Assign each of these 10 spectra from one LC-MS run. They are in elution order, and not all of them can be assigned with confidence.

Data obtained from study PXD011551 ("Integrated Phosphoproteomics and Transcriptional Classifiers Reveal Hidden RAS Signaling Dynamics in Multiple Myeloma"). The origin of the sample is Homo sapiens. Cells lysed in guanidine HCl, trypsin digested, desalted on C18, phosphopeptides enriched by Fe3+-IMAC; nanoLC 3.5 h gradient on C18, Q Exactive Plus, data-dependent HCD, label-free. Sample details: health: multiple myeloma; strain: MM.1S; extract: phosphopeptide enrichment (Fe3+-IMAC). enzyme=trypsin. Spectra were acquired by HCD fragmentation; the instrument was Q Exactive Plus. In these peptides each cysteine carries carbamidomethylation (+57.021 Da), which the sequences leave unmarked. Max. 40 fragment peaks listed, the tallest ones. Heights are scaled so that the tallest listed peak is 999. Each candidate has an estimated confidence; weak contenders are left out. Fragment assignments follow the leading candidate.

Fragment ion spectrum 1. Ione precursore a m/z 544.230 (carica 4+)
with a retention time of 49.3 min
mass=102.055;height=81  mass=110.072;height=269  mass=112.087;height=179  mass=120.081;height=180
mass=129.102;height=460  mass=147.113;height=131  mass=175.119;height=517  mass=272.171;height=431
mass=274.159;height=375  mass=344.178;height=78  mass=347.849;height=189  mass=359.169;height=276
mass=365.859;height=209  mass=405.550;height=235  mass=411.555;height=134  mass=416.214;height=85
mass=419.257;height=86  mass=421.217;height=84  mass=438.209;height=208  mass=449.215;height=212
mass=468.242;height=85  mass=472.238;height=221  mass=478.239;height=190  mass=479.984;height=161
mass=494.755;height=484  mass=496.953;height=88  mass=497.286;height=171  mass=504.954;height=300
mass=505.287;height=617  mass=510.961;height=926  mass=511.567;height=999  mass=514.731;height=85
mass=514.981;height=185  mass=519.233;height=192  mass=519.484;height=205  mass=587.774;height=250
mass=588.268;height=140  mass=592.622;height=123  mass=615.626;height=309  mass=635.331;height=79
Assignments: no ion series assigned
Candidates, best first: no reliable match
Neutral mass: 2172.891 Da

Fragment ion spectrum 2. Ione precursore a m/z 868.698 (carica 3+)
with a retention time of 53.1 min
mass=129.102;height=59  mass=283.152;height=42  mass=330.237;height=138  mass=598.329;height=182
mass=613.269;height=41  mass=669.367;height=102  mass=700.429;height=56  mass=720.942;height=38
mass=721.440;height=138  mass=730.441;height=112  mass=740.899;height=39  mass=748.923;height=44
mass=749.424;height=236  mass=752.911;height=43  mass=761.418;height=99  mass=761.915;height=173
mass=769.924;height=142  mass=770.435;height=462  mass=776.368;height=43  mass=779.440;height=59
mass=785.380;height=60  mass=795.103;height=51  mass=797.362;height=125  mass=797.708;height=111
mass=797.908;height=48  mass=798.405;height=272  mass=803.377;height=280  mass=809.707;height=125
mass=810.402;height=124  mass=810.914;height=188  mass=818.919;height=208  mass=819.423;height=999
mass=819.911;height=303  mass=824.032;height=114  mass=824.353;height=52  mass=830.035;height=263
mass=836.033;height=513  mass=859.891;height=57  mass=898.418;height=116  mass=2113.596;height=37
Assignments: y5 (598.329); y6 (669.367); y15²⁺ (785.380); y17²⁺ (898.418); y7-H2O (779.440); y15-H2O²⁺ (776.368); b3-H3PO4 (283.152); prec-H3PO4³⁺ (836.033)
Candidates, best first:
1) RGS(+79.97)SSSS(+79.97)PEHSASSDSTKAPQTPR, 0.15
2) RGSSSS(+79.97)S(+79.97)PEHSASSDSTKAPQTPR, 0.05
3) RGSS(+79.97)SSS(+79.97)PEHSASSDSTKAPQTPR, 0.05
4) RGS(+79.97)S(+79.97)SSSPEHSASSDSTKAPQTPR, 0.05
5) none of these, 0.70
Neutral mass: 2603.072 Da

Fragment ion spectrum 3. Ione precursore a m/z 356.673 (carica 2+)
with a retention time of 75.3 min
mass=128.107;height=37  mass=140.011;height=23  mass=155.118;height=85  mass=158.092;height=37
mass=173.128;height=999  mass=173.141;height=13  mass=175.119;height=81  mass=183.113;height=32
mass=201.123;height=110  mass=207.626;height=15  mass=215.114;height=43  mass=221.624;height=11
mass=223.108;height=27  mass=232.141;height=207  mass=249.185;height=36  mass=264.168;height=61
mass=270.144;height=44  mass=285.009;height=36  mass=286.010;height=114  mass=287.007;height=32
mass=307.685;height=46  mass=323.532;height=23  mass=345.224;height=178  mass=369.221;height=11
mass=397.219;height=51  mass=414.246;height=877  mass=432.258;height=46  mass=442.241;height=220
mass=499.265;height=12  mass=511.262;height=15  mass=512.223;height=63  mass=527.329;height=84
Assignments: y1 (175.119); y2 (232.141); y1-NH3 (158.092); y2-NH3 (215.114)
Candidates, best first:
1) DPGPGGGR, 0.35
2) none of these, 0.65
Neutral mass: 711.331 Da

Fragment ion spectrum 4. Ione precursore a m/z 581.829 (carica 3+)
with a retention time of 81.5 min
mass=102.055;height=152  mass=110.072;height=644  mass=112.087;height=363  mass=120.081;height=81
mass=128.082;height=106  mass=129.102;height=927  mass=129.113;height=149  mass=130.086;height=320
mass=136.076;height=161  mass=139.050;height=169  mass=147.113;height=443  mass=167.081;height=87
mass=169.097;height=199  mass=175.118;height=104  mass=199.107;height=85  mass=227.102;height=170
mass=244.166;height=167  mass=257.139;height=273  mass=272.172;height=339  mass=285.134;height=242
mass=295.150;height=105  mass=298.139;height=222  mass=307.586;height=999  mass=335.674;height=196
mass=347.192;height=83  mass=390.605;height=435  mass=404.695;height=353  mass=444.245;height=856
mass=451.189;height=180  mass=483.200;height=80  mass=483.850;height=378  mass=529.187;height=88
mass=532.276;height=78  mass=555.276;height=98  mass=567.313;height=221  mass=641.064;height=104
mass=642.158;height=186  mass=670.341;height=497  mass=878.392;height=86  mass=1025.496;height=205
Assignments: no ion series assigned
Candidates, best first: none found
Neutral mass: 1742.465 Da

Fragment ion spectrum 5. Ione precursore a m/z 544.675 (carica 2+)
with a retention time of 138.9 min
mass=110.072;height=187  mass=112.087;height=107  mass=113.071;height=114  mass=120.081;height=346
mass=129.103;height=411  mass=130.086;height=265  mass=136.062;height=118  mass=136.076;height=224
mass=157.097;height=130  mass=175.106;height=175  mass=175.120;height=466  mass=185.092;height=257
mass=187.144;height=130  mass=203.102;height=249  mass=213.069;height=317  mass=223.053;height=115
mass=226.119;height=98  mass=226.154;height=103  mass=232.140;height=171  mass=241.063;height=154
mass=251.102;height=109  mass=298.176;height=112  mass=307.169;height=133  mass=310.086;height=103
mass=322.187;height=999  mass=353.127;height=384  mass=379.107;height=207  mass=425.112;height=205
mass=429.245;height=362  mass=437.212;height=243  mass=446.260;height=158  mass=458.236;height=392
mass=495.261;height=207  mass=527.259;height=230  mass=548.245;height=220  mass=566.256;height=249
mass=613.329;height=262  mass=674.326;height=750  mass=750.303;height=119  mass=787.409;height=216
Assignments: no ion series assigned
Candidates, best first: not identified
Neutral mass: 1087.335 Da

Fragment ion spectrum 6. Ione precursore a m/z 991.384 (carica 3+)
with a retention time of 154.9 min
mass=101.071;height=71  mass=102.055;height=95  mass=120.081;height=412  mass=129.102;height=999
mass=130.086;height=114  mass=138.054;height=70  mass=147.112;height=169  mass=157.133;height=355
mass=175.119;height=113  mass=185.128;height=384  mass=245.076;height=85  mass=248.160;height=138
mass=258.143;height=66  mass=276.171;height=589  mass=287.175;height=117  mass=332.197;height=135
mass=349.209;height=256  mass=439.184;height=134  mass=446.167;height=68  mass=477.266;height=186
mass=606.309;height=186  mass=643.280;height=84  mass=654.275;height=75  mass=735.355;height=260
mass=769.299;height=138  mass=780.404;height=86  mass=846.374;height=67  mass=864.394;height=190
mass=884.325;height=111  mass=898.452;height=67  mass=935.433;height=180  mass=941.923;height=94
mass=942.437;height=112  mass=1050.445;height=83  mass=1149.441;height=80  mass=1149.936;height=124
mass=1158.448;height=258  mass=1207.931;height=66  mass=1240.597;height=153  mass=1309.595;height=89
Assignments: no ion series assigned
Candidates, best first: unidentified
Neutral mass: 2971.130 Da

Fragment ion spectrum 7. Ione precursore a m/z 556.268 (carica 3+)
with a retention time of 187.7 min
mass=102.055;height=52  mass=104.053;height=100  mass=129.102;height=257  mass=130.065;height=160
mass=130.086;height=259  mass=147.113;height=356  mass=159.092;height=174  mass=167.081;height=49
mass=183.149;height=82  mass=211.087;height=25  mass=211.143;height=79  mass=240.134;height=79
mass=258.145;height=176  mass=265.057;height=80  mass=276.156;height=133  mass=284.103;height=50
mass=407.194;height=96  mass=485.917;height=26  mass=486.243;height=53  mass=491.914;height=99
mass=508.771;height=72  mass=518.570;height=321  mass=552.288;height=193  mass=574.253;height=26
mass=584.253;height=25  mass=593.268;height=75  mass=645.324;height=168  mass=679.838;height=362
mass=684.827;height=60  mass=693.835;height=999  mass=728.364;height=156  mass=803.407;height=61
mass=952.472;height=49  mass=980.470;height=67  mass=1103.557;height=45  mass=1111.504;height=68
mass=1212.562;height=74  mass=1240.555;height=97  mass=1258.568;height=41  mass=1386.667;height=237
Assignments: y1 (147.113); y2 (276.156); y3 (407.194); y4 (593.268); y6 (803.407); y8²⁺ (508.771); y9 (1103.557); y9²⁺ (552.288); y10²⁺ (645.324); y12³⁺ (518.570); b2 (211.143); y1-H2O (129.102); y1-NH3 (130.086); y2-H2O (258.145); y11-H3PO4²⁺ (679.838); y12-H3PO4²⁺ (728.364); a2 (183.149); int(PS(+79.97)) (265.057); imm(E) (102.055); imm(M) (104.053); imm(W) (159.092)
Candidates, best first:
1) IPS(+79.97)WSGRPIWMEK, 0.99
Modifications: phosphorylation on S3
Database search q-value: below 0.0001
Neutral mass: 1665.782 Da

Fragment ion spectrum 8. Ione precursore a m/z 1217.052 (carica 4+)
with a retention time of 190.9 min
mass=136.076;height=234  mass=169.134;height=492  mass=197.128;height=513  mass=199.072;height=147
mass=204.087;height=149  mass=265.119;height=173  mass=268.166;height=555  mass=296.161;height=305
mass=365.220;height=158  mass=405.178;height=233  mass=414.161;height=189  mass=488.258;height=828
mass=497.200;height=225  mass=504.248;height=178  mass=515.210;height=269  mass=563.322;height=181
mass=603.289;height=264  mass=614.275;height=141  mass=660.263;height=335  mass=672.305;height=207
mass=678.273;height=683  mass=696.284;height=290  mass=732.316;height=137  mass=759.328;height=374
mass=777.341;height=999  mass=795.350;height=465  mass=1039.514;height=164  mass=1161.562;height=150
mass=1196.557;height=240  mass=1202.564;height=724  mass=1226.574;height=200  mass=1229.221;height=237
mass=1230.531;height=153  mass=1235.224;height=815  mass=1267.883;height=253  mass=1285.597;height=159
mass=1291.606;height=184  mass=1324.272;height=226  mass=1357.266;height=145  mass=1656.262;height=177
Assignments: no ion series assigned
Candidates, best first: not identified
Neutral mass: 4864.179 Da

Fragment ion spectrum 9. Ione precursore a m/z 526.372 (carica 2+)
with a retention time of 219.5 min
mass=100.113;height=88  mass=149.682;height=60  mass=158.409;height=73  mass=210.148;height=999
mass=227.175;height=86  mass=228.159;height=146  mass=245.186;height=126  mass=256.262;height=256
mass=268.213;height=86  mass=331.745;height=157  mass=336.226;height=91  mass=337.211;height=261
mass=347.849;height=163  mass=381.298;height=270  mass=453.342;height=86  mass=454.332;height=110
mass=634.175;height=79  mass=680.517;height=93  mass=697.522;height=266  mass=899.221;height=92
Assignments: no ion series assigned
Candidates, best first: unidentified
Neutral mass: 1050.729 Da

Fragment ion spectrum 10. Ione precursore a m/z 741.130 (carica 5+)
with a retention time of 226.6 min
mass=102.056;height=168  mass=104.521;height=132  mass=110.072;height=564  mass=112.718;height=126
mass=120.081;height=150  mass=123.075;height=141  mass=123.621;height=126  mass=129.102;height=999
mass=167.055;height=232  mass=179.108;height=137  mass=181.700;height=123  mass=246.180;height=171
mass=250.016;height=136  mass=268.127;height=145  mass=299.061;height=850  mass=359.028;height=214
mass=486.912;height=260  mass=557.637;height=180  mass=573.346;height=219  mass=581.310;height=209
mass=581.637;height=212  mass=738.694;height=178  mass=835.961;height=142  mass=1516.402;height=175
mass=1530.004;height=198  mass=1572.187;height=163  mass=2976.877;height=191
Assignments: no ion series assigned
Candidates, best first: unknown
Neutral mass: 3700.614 Da